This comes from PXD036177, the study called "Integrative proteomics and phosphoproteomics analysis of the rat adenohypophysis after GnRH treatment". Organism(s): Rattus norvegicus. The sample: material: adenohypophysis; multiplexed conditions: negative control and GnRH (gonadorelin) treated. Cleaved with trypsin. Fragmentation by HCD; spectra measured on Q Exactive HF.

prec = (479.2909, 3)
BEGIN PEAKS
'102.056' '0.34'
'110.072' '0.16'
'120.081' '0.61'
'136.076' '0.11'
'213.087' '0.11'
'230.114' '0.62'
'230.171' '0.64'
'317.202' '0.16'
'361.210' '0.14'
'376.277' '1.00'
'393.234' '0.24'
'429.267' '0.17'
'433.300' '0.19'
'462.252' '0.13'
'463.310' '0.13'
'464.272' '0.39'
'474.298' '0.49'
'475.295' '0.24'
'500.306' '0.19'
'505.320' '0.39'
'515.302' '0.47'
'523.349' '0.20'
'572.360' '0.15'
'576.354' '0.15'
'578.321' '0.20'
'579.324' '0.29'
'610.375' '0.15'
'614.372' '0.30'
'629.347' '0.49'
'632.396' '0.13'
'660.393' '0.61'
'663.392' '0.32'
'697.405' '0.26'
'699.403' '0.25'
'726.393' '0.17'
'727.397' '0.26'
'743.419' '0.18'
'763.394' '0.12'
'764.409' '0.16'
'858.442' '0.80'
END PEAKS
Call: (+229.16)-MISVLGTEK(+229.16)
Posterior probability: 99%
PTMs: a TMT 6/10/11-plex tag on the N-terminus and a TMT 6/10/11-plex tag on K9 | Elemental formula: C58[13C]8H116N12[15N]2O18S | Theoretical neutral mass: 1434.8522 Da | Matched intensity: 34% | Bonds covered: 6 of 8 | From protein: Calsequestrin (Casq2, F1M944) | Position in protein: 1-9 | Protein's organism: Rattus norvegicus | Measured neutral mass: 1434.851 Da
Fragment ions: 102.056 is immonium E | 230.171 is intact tag | 361.210 is b1 | 376.277 is y1 | 429.267 is y6-H2O^2 | 474.298 is b2 | 505.320 is y2 | 660.393 is b4 | 663.392 is y4
Looks chimeric with: (+229.16)-AQAELSSFK(+229.16), charge 3, m/z 480.28; its peaks: 500.306 is b3 | 523.349 is y2 | 610.375 is y3 | 629.347 is b4 | 697.405 is y4